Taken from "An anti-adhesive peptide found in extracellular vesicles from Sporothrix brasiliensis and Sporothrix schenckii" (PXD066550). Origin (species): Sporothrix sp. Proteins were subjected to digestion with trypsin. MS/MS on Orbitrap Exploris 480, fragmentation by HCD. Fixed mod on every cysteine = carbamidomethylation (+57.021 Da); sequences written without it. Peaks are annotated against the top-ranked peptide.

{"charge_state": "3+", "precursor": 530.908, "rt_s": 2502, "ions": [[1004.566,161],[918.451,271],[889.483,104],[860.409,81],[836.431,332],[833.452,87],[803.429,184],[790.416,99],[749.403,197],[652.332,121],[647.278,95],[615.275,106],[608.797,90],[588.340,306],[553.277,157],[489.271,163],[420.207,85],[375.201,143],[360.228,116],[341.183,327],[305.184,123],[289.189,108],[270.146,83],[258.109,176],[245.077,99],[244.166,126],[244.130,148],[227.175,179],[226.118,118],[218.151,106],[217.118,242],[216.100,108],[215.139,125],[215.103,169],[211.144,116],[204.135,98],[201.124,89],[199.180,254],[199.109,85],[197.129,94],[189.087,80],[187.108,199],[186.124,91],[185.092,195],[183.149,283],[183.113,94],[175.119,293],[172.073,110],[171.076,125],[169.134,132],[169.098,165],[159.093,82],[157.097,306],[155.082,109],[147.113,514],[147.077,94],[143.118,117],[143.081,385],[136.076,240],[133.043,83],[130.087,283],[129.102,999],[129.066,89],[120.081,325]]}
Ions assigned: y(1) at 147.113, y(2) at 204.135, y(3) at 305.184, y(4) at 420.207, y(8) at 860.409, y(11)(2+) at 647.278, b(2) at 185.092, y(1)-18 at 129.102, y(1)-17 at 130.087, y(2)-18 at 186.124, y(2)-17 at 187.108, y(11)-64(2+) at 615.275, a(2) at 157.097, Imm-C(cam) at 133.043
Likeliest peptide: SPICCIM[+15.9949]GHVDTGK
How sure: 99%
Competing matches: n/a
Molecular formula: C64H107N19O22S3; Calculated mass: 1589.7000 Da; Bonds covered: 7 of 13; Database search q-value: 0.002; Precursor neutral mass: 1589.702 Da